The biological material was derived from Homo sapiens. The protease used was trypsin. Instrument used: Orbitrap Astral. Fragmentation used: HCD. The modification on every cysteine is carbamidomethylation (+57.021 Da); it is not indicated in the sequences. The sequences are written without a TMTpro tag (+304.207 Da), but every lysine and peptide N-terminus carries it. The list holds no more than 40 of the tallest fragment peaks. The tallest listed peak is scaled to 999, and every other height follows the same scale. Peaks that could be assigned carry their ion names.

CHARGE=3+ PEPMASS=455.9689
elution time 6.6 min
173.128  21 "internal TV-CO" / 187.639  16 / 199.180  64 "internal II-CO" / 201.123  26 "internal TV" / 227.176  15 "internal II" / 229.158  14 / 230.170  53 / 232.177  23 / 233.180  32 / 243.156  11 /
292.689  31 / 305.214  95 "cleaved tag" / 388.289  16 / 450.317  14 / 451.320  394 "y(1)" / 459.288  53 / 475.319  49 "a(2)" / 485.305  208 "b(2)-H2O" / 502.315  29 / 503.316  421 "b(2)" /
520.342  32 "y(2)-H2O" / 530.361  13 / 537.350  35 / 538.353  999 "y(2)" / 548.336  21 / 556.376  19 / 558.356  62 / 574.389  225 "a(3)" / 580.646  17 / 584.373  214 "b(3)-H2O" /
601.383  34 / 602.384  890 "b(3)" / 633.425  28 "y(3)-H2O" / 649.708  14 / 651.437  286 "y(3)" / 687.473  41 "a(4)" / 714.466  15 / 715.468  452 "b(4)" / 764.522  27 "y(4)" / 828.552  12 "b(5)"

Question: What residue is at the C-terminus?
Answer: Lysine, written K.

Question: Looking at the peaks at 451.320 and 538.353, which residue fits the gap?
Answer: Observed difference: 87.033. Matching residue: serine (S). Residue mass: 87.032.

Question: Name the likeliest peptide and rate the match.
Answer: PTVIISK [very strong]

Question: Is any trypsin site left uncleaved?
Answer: Missed sites: 0.

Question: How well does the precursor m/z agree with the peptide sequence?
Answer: The computed m/z is 455.9702; the error is therefore -2.9 ppm.

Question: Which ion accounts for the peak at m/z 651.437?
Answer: The ion observed at m/z 651.437 is y(3). It represents the last 3 residues (ISK), charge 1+.

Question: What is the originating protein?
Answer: Myelin P2 protein (PMP2, P02689), residues 39 to 45.